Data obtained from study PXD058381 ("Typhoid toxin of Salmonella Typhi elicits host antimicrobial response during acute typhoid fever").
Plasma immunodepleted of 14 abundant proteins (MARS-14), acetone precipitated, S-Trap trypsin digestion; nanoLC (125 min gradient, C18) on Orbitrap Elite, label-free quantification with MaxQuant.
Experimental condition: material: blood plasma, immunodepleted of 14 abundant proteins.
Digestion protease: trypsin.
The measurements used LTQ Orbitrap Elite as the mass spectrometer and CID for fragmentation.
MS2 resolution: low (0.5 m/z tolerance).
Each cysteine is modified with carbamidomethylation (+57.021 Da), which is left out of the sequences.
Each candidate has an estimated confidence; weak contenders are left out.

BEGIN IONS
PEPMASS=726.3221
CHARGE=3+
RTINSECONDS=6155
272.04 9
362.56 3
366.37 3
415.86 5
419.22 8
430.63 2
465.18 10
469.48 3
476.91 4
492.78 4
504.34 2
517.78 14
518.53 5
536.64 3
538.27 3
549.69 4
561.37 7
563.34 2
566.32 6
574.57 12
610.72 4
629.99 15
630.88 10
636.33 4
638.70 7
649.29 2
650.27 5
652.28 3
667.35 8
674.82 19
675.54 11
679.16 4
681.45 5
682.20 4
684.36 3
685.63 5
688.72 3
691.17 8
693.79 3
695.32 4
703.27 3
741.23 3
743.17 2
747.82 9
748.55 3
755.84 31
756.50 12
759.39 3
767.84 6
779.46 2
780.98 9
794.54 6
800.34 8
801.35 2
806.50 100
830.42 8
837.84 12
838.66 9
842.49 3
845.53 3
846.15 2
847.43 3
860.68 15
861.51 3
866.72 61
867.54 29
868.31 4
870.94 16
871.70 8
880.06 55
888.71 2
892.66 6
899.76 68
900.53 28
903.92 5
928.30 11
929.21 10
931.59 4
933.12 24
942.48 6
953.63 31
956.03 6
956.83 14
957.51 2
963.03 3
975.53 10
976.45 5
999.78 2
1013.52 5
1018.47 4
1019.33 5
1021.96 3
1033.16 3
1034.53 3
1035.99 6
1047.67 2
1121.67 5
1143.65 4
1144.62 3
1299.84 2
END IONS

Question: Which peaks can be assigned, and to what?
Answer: y8 = 1034.53, y8(2+) = 517.78, y9(2+) +L = 574.57, y11(2+) +SL = 674.82, y12(2+) +Y = 755.84, y13(2+) +T = 806.50, y14(2+) +F = 880.06, y15(2+) +F = 953.63, b2 +CQ[-17.0265] = 272.04, b3 +F = 419.22, b4 +F = 566.32, b5 +T = 667.35, b6 +Y = 830.42, b9 +SLL = 1143.65, y14-18(2+) = 870.94, b5-18 = 649.29, b9 iso1 = 1144.62

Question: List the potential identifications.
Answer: CQ[-17.0265]FFTYSLLPEDCKEEK - probable, 90%